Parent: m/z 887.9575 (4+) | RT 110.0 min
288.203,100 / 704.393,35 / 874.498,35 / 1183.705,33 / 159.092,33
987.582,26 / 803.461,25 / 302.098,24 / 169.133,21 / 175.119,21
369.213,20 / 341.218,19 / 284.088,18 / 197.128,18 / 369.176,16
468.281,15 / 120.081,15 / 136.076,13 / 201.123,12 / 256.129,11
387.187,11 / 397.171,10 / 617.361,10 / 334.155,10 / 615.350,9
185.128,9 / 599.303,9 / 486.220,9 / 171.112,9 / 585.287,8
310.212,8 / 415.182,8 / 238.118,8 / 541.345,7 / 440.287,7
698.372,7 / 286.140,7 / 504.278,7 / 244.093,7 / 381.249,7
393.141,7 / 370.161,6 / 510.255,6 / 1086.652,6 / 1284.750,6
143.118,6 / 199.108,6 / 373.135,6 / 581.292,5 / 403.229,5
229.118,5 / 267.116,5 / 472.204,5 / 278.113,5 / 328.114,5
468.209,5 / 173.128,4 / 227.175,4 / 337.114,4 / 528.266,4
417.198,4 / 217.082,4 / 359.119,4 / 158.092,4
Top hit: EGDIIAVPTGIVFWMYNDQDTPVIAVSLTDIR - very high
Elemental formula: C161H250N38O50S | Precursor error: +2.8 ppm | Backbone bonds with an ion: 17 of 31 | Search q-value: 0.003 | Order taken from the database: E1-D3, P8-D20
Fragment ions: 175.119 y1+, 288.203 y2+, 403.229 y3+, 504.278 y4+, 617.361 y5+, 704.393 y6+, 803.461 y7+, 874.498 y8+, 987.582 y9+, 1086.652 y10+, 1183.705 y11+, 1284.750 y12+, 302.098 b3+, 415.182 b4+, 528.266 b5+, 599.303 b6+, 698.372 b7+, 158.092 y1-NH3+, 284.088 b3-H2O+, 397.171 b4-H2O+, 510.255 b5-H2O+, 581.292 b6-H2O+, 387.187 a4+, 143.118 int AV-CO, 169.133 int VP-CO, 171.112 int AV, 173.128 int SL-CO, 185.128 int IA, 197.128 int VP, 199.108 int PT, 201.123 int SL, 217.082 int DT, 227.175 int II, 229.118 int DI, 238.118 int PTG-H2O, 244.093 int DQ, 256.129 int PTG, 278.113 int YN, 286.140 int GDI, 310.212 int PVI, 334.155 int FW, 359.119 int DQD, 369.213 int AVPT, 381.249 int IAVP, 393.141 int YND, 417.198 int SLTD, 468.281 int PTGIV, 615.350 int PTGIVF, 120.081 F immonium, 136.076 Y immonium, 159.092 W immonium

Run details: The sample comes from Lathyrus oleraceus subsp. oleraceus. Sample conditions: material: seed protein isolate. The protease used was trypsin. MS used: Q Exactive.